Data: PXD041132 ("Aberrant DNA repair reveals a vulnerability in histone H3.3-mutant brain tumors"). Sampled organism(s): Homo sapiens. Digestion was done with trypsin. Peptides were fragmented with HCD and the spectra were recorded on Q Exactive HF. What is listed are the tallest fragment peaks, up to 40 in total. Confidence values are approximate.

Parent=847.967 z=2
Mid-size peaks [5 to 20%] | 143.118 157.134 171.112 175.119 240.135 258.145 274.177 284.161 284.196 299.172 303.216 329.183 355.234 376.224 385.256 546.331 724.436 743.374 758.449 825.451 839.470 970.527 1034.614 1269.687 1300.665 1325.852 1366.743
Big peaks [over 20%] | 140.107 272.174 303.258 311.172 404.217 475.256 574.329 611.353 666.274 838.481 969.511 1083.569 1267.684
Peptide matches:
#1 AVSAVK(prop)NMNLPEIPR, fairly high, 90%
Modifications: propionylation on K6 | Explained intensity: 50% | Cleavages seen: 12 of 14 | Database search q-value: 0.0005 | Order not shown by the fragments: A1-V2, P11-E12
Peak labels: a2 = 143.118 | b2 = 171.112 | y1 = 175.119 | b3-H2O = 240.135 | b3 = 258.145 | y2 = 272.174 | internal-VK(prop) = 284.196 | internal-K(prop)N = 299.172 | b4-H2O = 311.172 | b4 = 329.183 | internal-AVK(prop) = 355.234 | y3 = 385.256 | y5 = 611.353 | y6 = 724.436 | y7 = 838.481 | y8 = 969.511 | y9 = 1083.569 | y10 = 1267.684 | y11 = 1366.743